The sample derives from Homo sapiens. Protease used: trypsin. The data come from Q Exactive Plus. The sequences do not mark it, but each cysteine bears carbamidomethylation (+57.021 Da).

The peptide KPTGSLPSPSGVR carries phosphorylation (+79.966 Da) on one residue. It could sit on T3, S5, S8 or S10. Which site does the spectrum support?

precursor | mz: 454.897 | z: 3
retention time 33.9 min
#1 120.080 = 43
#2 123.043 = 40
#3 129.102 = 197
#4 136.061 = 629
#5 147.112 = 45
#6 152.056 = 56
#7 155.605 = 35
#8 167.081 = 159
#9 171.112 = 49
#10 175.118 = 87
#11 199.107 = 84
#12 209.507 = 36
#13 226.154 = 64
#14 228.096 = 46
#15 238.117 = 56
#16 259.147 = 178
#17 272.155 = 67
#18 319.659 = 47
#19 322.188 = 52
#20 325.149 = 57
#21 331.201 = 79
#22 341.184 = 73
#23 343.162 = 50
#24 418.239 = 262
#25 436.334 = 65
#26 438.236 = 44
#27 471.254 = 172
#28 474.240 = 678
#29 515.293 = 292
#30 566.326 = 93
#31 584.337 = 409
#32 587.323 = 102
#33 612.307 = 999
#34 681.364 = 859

y_4 at 418.239 and y_5 at 515.293 can be matched with the modification on S8, but not with it on S10. ion(s): b_5 at 471.254 and b_6 at 584.337 | fits: S8 | does not fit: S5. b_5 at 471.254 and b_6 at 584.337 can be explained by S8 but not by T3. The peptide is KPTGSLPS[+79.9663]PSGVR; the site is S8.

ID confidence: confident
Fragment annotation: 175.118 (y_1), 226.154 (b_2), 341.184 (y_7-H3PO4++), 343.162 (internal PTGS), 418.239 (y_4), 471.254 (b_5), 515.293 (y_5), 566.326 (b_6-H2O), 584.337 (b_6), 681.364 (y_7-H3PO4)